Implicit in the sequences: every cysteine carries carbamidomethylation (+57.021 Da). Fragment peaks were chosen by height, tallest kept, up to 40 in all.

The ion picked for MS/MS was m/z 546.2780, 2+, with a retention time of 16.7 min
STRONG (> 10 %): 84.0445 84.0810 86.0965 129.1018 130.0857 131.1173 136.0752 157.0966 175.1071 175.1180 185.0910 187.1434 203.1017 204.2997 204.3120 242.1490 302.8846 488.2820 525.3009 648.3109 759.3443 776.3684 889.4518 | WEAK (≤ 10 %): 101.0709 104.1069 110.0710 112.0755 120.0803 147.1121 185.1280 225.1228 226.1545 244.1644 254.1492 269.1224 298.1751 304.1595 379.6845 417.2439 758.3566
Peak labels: 175.1180 y1+, 304.1595 y2+, 417.2439 y3+, 488.2820 y4+, 648.3109 y5+, 776.3684 y6+, 889.4518 y7+, 203.1017 b2+, 758.3566 y6-H2O+, 759.3443 y6-NH3+, 379.6845 y6-H2O++, 185.0910 b2-H2O+, 298.1751 b3-H2O+, 175.1071 a2+, 185.1280 internal-AL, 242.1490 internal-LQ, 84.0445 imm. E-H2O, 86.0965 imm. L/I, 101.0709 imm. Q
Possible peptides: {"TTLQCALER": 0.99}
Molecular formula: C44H78N14O16S | Bonds covered: 7 of 8 | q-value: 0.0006 | Taxon: Mus musculus | Stretches of unproven order: none

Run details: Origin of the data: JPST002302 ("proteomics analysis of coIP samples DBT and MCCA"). The sample comes from Mus musculus. The sample: genotype: wild type; treatment: anti-DBT antibody pull-down. Cleavage enzyme: trypsin. Fragmentation by HCD; spectra measured on Q Exactive.